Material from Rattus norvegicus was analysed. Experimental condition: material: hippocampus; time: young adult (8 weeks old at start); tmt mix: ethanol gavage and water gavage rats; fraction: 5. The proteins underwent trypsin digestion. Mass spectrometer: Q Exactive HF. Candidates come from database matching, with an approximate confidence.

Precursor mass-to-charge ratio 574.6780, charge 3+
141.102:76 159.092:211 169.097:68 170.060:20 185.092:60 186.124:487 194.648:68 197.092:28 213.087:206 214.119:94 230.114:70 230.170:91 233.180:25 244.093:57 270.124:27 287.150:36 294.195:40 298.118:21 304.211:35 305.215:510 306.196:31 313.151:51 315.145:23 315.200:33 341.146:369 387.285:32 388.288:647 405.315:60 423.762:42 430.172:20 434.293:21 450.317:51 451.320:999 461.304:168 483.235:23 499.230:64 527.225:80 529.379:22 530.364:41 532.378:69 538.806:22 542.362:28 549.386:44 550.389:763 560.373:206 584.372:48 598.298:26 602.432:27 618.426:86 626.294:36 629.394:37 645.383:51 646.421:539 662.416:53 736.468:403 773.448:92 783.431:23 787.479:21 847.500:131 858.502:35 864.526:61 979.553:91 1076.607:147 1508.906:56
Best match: NVK(tmtpro)PDQWVK(tmtpro), confident, 99%
Calculated monoisotopic mass: 1721.0121 Da; Error: +0.0 ppm; Bond coverage: 7 of 8; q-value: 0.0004; From protein: Aminopeptidase (Npepps, F1M9V7); Position in protein: 573-581; Observed mass: 1721.012 Da
Interpreted peaks: Imm-W = 159.092; internal PD-CO = 185.092; a2 = 186.124; b2-NH3 = 197.092; internal PD = 213.087; b2 = 214.119; internal DQ = 244.093; internal QW-CO = 287.150; cleaved tag = 305.215; internal QW = 315.145; b3-NH3++ = 315.200; internal PDQ = 341.146; internal DQW = 430.172; y1-NH3 = 434.293; y1 = 451.320; internal PDQW = 527.225; internal K(tmtpro)P = 530.364; y2-H2O = 532.378; y6++ = 538.806; y2 = 550.389; a3 = 618.426; internal PDQWV = 626.294; b3-NH3 = 629.394; b3 = 646.421; y3 = 736.468; internal K(tmtpro)PDQ = 773.448; y4-NH3 = 847.500; b5 = 858.502; y4 = 864.526; y5 = 979.553; y6 = 1076.607; y7 = 1508.906